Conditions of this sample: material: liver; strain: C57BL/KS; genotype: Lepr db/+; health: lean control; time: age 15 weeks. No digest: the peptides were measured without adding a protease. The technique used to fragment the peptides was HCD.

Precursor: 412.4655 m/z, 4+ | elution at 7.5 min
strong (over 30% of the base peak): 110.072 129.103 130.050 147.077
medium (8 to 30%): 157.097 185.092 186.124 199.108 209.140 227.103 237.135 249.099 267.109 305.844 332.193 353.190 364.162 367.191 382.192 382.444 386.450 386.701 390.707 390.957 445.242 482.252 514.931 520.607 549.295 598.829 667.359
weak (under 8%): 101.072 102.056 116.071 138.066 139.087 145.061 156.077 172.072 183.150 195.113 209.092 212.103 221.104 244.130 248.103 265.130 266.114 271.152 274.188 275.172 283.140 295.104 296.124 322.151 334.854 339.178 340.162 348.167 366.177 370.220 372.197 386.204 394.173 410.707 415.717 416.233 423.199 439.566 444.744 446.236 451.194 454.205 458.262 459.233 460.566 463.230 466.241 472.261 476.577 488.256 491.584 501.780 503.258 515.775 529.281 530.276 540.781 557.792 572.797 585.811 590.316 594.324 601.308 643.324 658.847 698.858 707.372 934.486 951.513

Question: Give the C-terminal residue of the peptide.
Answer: Q, that is, glutamine.

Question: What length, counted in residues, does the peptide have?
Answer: 15 residues in total.

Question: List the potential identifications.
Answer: SPEHVNRPINGNGKQ
Confidence: 99%
Other possibilities: none close

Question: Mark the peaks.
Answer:
| m/z | ion |
|---|---|
| 101.072 | Q immonium |
| 102.056 | E immonium |
| 110.072 | H immonium |
| 130.050 | y1-NH3 |
| 147.077 | y1 |
| 157.097 | a2 |
| 172.072 | NG internal |
| 185.092 | b2 |
| 186.124 | GK internal |
| 199.108 | PE-CO internal |
| 209.092 | PE-H2O internal |
| 209.140 | HV-CO internal |
| 227.103 | PE internal |
| 237.135 | HV internal |
| 249.099 | EH-H2O internal |
| 267.109 | EH internal |
| 271.152 | NR internal |
| 275.172 | y2 |
| 296.124 | b3-H2O |
| 332.193 | y3 |
| 348.167 | EHV-H2O internal |
| 364.162 | PEH internal |
| 366.177 | EHV internal |
| 370.220 | VNR internal |
| 390.707 | y14^4+ |
| 390.957 | y14^4+ M+1 |
| 410.707 | b7^2+ |
| 423.199 | a4 |
| 445.242 | y12^3+ |
| 446.236 | y4 |
| 451.194 | b4 |
| 459.233 | b8^2+ |
| 463.230 | PEHV internal |
| 488.256 | y13^3+ |
| 503.258 | y5 |
| 515.775 | b9^2+ |
| 520.607 | y14^3+ |
| 540.781 | y10-NH3^2+ |
| 549.295 | y10^2+ |
| 572.797 | b10^2+ |
| 590.316 | y11-NH3^2+ |
| 598.829 | y11^2+ |
| 601.308 | b11^2+ |
| 658.847 | y12-NH3^2+ |
| 667.359 | y12^2+ |